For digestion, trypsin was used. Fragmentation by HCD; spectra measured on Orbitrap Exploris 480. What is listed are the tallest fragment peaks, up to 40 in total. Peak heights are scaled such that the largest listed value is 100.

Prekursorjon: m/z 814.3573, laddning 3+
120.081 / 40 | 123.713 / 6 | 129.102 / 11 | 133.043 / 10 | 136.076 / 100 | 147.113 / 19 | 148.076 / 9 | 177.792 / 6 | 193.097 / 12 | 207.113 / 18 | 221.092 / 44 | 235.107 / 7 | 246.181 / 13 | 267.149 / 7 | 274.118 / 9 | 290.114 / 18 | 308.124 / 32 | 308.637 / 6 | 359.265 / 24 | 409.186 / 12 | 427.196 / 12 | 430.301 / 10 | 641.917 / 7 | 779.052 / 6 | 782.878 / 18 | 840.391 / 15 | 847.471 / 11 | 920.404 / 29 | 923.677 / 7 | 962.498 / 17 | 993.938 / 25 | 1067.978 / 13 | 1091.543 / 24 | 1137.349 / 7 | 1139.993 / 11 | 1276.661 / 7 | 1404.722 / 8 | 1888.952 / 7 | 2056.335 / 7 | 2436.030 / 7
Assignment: YGSFFC[Carbamidomethyl]DC[Carbamidomethyl]GAK[Carbamidomethyl]EDGSC[Carbamidomethyl]LALVK - 90%
Modifications: carbamidomethylation on C6, carbamidomethylation on C8, carbamidomethylation on K11 and carbamidomethylation on C16
Elemental formula: C104H157N27O35S3
Theoretical neutral mass: 2440.0498 Da
Mass error: +0.1 ppm
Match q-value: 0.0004
Order not shown by the fragments: Y1-G2, G9-A10, G14-L17
Interpreted peaks:
ion	m/z
immonium Y	136.076
b(2)	221.092
immonium F	120.081
b(3)	308.124
y(16) 2+	920.404
y(17) 2+	993.938
y(10)	1091.543
y(3)	359.265
y(1)	147.113
y(14) 2+	782.878
b(3)-H2O	290.114
int SF-CO	207.113
y(9)	962.498
y(15) 2+	840.391
y(2)	246.181
a(2)	193.097
y(8)	847.471
y(1)-H2O	129.102
y(4)	430.301
immonium C(cam)	133.043
y(13)	1404.722
y(11)	1276.661
int SF	235.107